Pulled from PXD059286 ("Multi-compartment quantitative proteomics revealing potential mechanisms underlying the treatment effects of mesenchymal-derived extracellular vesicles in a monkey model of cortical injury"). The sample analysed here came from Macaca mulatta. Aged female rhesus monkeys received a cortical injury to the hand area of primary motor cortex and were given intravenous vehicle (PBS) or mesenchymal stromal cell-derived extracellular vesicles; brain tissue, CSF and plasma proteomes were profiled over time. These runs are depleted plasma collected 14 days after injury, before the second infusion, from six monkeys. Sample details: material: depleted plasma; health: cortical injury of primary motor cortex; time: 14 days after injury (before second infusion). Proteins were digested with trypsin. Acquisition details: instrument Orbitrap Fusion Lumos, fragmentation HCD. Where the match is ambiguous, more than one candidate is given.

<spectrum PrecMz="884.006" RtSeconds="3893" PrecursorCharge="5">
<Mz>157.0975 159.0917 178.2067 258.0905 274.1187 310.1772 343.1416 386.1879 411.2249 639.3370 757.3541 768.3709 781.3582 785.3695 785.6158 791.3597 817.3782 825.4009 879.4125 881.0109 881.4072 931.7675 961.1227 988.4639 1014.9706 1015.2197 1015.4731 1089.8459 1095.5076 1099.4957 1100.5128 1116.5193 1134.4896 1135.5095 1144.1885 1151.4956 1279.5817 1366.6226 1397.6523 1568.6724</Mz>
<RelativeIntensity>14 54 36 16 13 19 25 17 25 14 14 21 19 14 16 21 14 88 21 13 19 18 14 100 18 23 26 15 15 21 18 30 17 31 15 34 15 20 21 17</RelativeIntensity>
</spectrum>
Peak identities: 310.18 -> y2 +YK; 411.22 -> y3 +T; 639.34 -> y5 +EV; 768.37 -> y6 +E; 825.40 -> y7 +G; 988.46 -> y8 +Y; 1116.52 -> y9 +Q; 1279.58 -> y10 +Y; 1366.62 -> y11 +S; 1568.67 -> y13 +SD; 1135.51 -> y20^2; 757.35 -> y20^3; 931.77 -> y25^3; 274.12 -> b2 +WS; 1151.50 -> b10; 1099.50 -> y9-17; 343.14 -> b3-18; 157.10 -> internal GV; 258.09 -> internal PC[Carbamidomethyl]; 386.19 -> internal PC[Carbamidomethyl]K; 159.09 -> imm W
Rank 1: WSSPPHC[Carbamidomethyl]EGLPC[Carbamidomethyl]KSPPEISHGVVAHTSDSYQYGEEVTYK, 0.90
Molecular formula: C194H283N51O64S2
Bonds covered: 14 of 38
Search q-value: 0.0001
Species: Macaca mulatta